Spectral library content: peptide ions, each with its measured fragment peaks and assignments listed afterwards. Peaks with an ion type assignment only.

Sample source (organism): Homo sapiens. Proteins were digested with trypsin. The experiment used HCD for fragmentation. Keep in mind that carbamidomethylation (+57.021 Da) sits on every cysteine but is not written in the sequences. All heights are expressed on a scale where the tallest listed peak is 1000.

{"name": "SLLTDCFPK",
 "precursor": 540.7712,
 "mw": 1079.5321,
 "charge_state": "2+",
 "x": [173.128,86.097,244.164,201.122,767.334,120.080,129.102,880.417,551.261,226.154,147.112,84.081,377.111,391.230,215.138,666.285,133.042,187.143,130.086],
 "i": [1000,874,345,302,126,110,92,77,71,65,60,53,53,52,49,48,43,33,29],
 "assignment": ["a2","L/I immonium","y2","b2","y6","F immonium","y1-H2O","y7","y4","y2-H2O","y1","K-NH3 immonium","internal TDC","y3","internal LT","y5","C(cam) immonium","internal LT-CO","y1-NH3"]}
Posterior probability: 99%

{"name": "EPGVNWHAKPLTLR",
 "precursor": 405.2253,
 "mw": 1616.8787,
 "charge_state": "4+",
 "x": [110.071,599.386,175.119,209.091,798.513,389.248,159.091,502.333,300.195,727.477,102.055,288.203,468.287,935.574],
 "i": [1000,678,539,423,307,276,268,165,147,94,89,85,83,56],
 "assignment": ["H immonium","y5","y1","b2-H2O","y7","y3","W immonium","y4","y5^2","y6","a1","y2","y8^2","y8"]}
Posterior probability: 99%

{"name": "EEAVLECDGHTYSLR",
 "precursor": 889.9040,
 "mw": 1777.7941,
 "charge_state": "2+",
 "x": [1350.606,330.130,1237.514,259.093,881.392,312.119,948.445,110.072,833.422,175.120,675.808,880.886,538.294,401.203,429.199,639.345,411.184,554.749,136.076,231.099,300.157],
 "i": [1000,970,809,600,454,422,417,259,228,227,218,213,196,190,164,155,154,152,147,134,128],
 "assignment": ["y11","b3","y10","b2","precursor-NH3^2","b3-H2O","y8","H immonium","y7","y1","y11^2","precursor-H2O^2","y4","a4","b4","y5","b4-H2O","y9^2","Y immonium","a2","internal EAV"]}
Posterior probability: 99%